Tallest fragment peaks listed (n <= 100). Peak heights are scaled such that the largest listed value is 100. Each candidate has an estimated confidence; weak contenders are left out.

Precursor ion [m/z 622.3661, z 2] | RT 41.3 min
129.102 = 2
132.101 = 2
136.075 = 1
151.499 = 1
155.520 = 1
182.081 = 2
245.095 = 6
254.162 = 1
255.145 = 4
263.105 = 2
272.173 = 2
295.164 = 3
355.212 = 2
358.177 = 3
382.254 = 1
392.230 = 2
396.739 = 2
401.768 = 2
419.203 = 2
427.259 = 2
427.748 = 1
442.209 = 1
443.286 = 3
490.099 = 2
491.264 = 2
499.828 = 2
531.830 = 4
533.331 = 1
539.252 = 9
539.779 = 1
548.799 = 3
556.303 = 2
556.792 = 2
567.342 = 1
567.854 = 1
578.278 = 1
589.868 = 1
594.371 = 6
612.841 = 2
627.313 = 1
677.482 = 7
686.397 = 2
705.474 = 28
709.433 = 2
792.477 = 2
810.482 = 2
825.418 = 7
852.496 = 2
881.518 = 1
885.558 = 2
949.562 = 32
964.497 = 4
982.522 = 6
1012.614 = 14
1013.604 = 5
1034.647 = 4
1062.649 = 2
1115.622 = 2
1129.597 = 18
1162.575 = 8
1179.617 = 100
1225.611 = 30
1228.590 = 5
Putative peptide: KPRPIIPM[+15.9949]LY - very strong
Mods: oxidation on M8
Chemical formula: C59H98N14O13S
Calculated monoisotopic mass: 1242.7159 Da
Precursor error: +1.4 ppm
Intensity explained: 27%
Precursor neutral mass: 1242.718 Da
Order not shown by the fragments: P2-R3, P4-I6
Interpreted peaks: Imm-Y at 136.075 | y1 at 182.081 | y2 at 295.164 | internal IPM[+15.9949] at 358.177 | b3 at 382.254 | b7 2+ at 401.768 | b9 2+ at 531.830 | y4 at 539.252 | a6 at 677.482 | b6 at 705.474 | b8-CH4SO at 885.558 | b8 at 949.562 | a9 at 1034.647 | b9 at 1062.649 | y9 at 1115.622

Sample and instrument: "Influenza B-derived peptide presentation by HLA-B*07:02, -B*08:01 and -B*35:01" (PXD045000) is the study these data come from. Sample source (organism): Homo sapiens. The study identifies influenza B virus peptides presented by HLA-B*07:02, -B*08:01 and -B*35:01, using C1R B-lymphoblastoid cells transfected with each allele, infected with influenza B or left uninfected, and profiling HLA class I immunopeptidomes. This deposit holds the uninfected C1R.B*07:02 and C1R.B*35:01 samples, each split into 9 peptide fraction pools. The sample: strain: C1R.B*07:02; material: B-lymphoblastoid cells; genotype: transfected with HLA-B*07:02; treatment: uninfected; extract: HLA class I peptides immunopurified with W6/32 antibody; fraction: pool 9. Take into account that no protease digestion was applied to these peptides. The instrument used was Q Exactive.